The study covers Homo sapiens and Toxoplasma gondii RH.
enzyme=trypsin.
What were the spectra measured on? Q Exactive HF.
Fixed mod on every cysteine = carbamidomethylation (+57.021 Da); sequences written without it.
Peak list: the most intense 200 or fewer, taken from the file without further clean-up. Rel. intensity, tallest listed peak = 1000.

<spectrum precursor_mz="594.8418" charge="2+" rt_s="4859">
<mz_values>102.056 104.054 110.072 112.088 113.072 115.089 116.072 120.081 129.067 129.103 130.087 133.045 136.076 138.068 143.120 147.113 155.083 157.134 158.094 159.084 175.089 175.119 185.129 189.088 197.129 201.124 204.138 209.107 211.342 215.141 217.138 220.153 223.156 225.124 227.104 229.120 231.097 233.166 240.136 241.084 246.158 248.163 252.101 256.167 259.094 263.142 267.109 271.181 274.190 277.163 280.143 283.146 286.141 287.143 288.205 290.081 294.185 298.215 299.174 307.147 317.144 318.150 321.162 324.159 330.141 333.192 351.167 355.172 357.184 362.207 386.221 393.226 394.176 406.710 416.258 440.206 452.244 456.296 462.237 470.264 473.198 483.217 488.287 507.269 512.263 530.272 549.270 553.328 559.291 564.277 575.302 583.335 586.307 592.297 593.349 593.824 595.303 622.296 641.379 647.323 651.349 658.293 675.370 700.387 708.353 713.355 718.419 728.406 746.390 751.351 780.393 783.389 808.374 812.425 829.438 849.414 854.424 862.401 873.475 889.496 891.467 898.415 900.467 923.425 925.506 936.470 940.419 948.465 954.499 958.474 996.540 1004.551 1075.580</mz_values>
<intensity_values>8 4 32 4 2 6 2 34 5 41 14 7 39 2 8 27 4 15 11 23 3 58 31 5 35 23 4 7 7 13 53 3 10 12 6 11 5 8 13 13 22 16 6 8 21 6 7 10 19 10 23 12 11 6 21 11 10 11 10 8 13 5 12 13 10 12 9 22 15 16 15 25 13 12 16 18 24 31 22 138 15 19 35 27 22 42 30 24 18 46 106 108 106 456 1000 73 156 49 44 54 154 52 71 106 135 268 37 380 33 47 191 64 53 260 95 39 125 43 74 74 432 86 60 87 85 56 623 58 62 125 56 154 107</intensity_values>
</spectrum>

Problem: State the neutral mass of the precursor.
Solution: It comes to 1187.669 Da, via (m/z − 1.00728) × 2.

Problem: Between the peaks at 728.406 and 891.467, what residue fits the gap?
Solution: Taking the difference yields 163.061, in agreement with tyrosine (Y), residue mass 163.063.

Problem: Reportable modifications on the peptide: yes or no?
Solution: No modifications to list.

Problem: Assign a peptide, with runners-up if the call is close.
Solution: IALYSGQPLAR
ID confidence: 99%
Next best: none close

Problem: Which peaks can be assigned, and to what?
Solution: imm R-NH3 (112.09), imm Y (136.08), a2 (157.13), y1-NH3 (158.09), y1 (175.12), b2 (185.13), y2 (246.16), b3 (298.22), y4 (456.30), y6 (641.38), y7 (728.41), b8-H2O (812.43), y8-H2O (873.48), y8 (891.47), b9-H2O (925.51), b10-H2O (996.54), y9 (1004.55), y10 (1075.58)